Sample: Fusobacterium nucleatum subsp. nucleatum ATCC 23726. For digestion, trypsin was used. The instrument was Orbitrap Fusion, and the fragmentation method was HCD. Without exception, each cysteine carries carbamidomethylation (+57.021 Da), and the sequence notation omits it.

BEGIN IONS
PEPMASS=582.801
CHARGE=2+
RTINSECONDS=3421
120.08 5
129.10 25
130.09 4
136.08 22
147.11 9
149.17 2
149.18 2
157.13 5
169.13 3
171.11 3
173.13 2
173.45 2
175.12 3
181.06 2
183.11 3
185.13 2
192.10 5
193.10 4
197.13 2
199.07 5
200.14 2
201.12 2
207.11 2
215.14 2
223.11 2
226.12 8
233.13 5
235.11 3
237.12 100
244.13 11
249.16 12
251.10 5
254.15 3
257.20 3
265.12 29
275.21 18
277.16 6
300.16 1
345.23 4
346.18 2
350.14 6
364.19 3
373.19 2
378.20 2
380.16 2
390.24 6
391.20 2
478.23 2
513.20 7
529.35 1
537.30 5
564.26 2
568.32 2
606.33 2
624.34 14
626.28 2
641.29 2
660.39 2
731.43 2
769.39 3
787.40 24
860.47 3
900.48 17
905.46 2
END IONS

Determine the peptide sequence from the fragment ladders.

From precursor m/z 582.801 and charge 2+, the neutral mass comes to 1163.587 Da.

The y-ion series, read from the C-terminus, with a start of 19.018 (water plus a proton):
y1 147.11: +128.09 = K
y2 275.21: +128.10 = K
y3 390.24: +115.03 = D
y4 537.30: +147.06 = F
y5 624.34: +87.04 = S
y6 787.40: +163.06 = Y
y7 900.48: +113.08 = L/I
The last y ion falls 264.11 short of MH+, which corresponds to a gap consistent with T + Y

b series | from N-terminus | start H+ (1.007):
b2 265.12: +264.11 = a gap consistent with T + Y
b3 378.20: +113.08 = L/I

The steps fix {264.11}LYSFDKK, where a mass stands for residues that they leave open. L stands for leucine or isoleucine, which have the same mass.

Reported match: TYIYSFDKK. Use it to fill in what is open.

264.11 = TY (calculated 264.111)
Peptide mass: 1163.586 Da (calculated).

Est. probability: 99%
Fragment matches:
m/z 237.12: a2
m/z 265.12: b2
m/z 129.10: y1-H2O
m/z 787.40: y6
m/z 136.08: imm(Y)
m/z 275.21: y2
m/z 900.48: y7
m/z 624.34: y5
m/z 249.16: YI-CO internal
m/z 244.13: DK internal
m/z 147.11: y1
m/z 513.20: YSFD internal
m/z 390.24: y3
m/z 277.16: YI internal
m/z 350.14: SFD internal
m/z 537.30: y4
m/z 251.10: YS internal
m/z 120.08: imm(F)
m/z 130.09: y1-NH3
m/z 257.20: y2-H2O
m/z 364.19: IYS internal
m/z 235.11: SF internal
m/z 769.39: y6-H2O
m/z 378.20: b3
m/z 391.20: FDK internal
m/z 207.11: SF-CO internal
m/z 346.18: IYS-H2O internal
m/z 223.11: YS-CO internal
m/z 606.33: y5-H2O
m/z 478.23: SFDK internal